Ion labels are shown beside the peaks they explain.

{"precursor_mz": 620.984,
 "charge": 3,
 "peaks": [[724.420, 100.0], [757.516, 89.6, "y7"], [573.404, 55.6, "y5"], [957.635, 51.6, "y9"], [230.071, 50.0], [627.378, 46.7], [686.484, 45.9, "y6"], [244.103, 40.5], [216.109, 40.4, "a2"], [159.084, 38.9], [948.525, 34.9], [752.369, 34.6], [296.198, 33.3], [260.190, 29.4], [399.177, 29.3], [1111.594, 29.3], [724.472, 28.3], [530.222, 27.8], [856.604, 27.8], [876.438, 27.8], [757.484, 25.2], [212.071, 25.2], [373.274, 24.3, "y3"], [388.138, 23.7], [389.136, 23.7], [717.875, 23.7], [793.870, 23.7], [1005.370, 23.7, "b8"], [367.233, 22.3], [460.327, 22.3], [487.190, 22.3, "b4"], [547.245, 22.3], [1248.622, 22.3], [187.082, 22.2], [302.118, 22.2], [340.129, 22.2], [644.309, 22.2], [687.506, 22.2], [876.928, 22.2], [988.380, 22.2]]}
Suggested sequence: GWNEC[+57.0215]EQTVALLSLLK, probability 90%
Modifications: carbamidomethylation on C5
Elemental formula: C82H133N21O26S
Calculated monoisotopic mass: 1859.9451 Da
Cleavages seen: 7 of 15
Residues the ladder does not order: G1-E4, C5-Q7, L12-S13, L14-K16

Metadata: Sample source (organism): Homo sapiens. Protein cleavage by trypsin. Mass spectrometer used: TripleTOF 5600.